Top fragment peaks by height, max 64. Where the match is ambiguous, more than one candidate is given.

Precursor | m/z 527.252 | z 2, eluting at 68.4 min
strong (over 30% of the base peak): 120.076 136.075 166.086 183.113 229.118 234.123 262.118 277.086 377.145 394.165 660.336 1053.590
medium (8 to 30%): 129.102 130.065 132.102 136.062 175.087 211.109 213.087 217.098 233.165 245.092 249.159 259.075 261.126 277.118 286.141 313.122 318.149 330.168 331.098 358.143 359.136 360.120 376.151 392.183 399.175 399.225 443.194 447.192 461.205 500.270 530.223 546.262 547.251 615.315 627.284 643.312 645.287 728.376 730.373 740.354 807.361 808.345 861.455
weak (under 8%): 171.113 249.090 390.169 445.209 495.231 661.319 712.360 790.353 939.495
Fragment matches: 394.165 [y3], 262.118 [b2], 377.145 [b3], 547.251 [b5], 660.336 [b6], 229.118 [y2-H2O], 330.168 [y3-CH4SO], 376.151 [y3-H2O], 500.270 [y5-CH4SO], 546.262 [y5-H2O], 245.092 [b2-NH3], 359.136 [b3-H2O], 360.120 [b3-NH3], 530.223 [b5-NH3], 643.312 [b6-NH3], 234.123 [a2], 286.141 [internal-DIG], 318.149 [internal-GLM(ox)], 390.169 [internal-LM(ox)E], 399.225 [internal-DIGL], 447.192 [internal-GLM(ox)E]
Peptide candidates:
  NFDIGLM(ox)EV: confident
Calculated mass: 1052.4848 Da | Matched intensity: 44% | Cleavages seen: 4 of 8 | Measured neutral mass: 1052.489 Da

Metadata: The sample was obtained from Homo sapiens. Cryomilled cell lysis, HLA-I immunoaffinity purification with W6/32, acid elution, RP-HPLC fractionation pooled into 9 pools, iRT peptides spiked; DDA LC-MS/MS on Q Exactive Plus. The sample: strain: C1R.B*35:01; material: B-lymphoblastoid cells; genotype: transfected with HLA-B*35:01; treatment: uninfected; extract: HLA class I peptides immunopurified with W6/32 antibody; fraction: pool 8. Proteolytic digestion was not part of the sample preparation.